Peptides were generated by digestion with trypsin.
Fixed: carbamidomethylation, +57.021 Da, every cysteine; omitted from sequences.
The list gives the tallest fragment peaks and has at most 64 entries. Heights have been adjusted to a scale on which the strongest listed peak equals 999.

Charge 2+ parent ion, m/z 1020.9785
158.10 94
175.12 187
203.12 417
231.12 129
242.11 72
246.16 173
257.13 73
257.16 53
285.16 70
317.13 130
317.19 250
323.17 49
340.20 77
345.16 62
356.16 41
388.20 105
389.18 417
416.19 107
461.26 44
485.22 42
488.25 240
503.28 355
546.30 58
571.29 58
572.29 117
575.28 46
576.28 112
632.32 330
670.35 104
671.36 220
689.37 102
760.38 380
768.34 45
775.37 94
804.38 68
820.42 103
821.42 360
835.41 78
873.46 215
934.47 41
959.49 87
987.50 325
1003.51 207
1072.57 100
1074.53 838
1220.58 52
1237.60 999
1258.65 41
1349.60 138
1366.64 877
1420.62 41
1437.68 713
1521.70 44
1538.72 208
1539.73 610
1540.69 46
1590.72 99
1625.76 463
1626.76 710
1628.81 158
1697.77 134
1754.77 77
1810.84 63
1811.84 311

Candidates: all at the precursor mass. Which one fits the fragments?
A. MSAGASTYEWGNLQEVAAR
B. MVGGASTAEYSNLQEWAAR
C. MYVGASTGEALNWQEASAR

Select B (MVGGASTAEYSNLQEWAAR). b and y ions that find a matching peak: 4 for A, 18 for B and 5 for C.

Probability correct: 0.99
Fragment assignments: y1 = 175.12, y2 = 246.16, y3 = 317.19, y4 = 503.28, y5 = 632.32, y6 = 760.38, y7 = 873.46, y8 = 987.50, y9 = 1074.53, y10 = 1237.60, y11 = 1366.64, y12 = 1437.68, y13 = 1538.72, y14 = 1625.76, y17 = 1810.84, b2 = 231.12, b4 = 345.16, b5 = 416.19, y11-NH3 = 1349.60, y13-NH3 = 1521.70, y14-H2O²⁺ = 804.38, b6-H2O = 485.22, a2 = 203.12, a5 = 388.20, VGGA internal = 285.16, y14+i = 1626.76